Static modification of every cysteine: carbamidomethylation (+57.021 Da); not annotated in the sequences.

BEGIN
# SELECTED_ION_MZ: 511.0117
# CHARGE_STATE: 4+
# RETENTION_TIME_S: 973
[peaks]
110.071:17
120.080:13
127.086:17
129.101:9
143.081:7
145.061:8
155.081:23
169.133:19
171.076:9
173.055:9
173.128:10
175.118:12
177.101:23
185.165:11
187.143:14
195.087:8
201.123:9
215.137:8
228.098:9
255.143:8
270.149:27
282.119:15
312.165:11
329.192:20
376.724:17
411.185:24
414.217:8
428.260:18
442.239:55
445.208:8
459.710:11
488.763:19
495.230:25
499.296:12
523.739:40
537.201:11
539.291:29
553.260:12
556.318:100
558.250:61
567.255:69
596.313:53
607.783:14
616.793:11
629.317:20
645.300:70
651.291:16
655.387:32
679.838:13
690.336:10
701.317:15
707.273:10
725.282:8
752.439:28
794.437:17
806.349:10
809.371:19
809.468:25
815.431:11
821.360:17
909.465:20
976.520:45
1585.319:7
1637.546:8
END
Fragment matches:
y6	556.318
b14²⁺	645.300
b12²⁺	567.255
b12-H2O²⁺	558.250
b11²⁺	523.739
y7	655.387
y6-NH3	539.291
y8	752.439
y6-NH3²⁺	270.149
b10²⁺	495.230
y9	809.468
b8²⁺	411.185
internal GP	155.081
y3	329.192
y4	428.260
internal GP-CO	127.086
immonium H	110.071
b8	821.360
y8²⁺	376.724
b6	651.291
b13-H2O²⁺	607.783
y5	499.296
y1	175.118
y3-NH3	312.165
b9²⁺	459.710
b13²⁺	616.793
internal P(ox)G	171.076
internal GS	145.061
y2-NH3	255.143
b2	195.087
internal P(ox)G-CO	143.081
Possible sequences: {"HGNRGEP(ox)GPAGSVGPVGAVGPR": "75%"}

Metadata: Digestion enzyme: trypsin. The instrument was LTQ Orbitrap Velos.